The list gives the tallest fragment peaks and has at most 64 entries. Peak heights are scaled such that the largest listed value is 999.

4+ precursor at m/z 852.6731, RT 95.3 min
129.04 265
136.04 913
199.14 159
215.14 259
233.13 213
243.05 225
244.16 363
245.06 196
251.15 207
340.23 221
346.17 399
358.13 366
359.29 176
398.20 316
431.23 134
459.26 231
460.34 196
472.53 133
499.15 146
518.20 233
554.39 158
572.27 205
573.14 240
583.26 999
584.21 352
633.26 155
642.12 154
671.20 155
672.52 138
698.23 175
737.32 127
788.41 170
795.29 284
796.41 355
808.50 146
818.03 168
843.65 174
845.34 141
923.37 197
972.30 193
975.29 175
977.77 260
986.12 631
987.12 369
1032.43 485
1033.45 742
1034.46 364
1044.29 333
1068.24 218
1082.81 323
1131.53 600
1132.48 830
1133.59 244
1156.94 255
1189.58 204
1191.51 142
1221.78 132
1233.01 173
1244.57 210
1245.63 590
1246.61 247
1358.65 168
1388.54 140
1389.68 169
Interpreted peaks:
- y(2), 244.16
- y(3), 358.13
- y(5), 583.26
- y(6), 698.23
- y(7), 795.29
- y(7)++, 398.20
- y(14)++, 845.34
- y(17)++, 986.12
- y(19)++, 1131.53
- y(20)++, 1189.58
- y(21)++, 1245.63
- y(26)+++, 1044.29
- b(5), 642.12
- b(19)++, 1191.51
- y(1)-H2O, 129.04
- y(3)-H2O, 340.23
- a(2), 251.15
- imm Y, 136.04
- y(5) 13C, 584.21
Suggested sequence: YDTDFYILDKYPLAVRPFYTMPDPQNPK 99%
Modifications: none
Monoisotopic mass: 3406.6584 Da
Cleavages seen: 13 of 27
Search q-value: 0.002
Residues whose order the peaks leave open: Y1-D2, T3-F5, Y6-I7, K10-Y11, P12-A14, V15-Y19, T20-M21, P24-Q25, P27-K28

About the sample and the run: The sample was prepared from Xenopus laevis. Proteins were subjected to digestion with trypsin. Spectra were recorded on Orbitrap Fusion using HCD fragmentation. Fragments were measured at unit resolution, so match them within 0.5 m/z.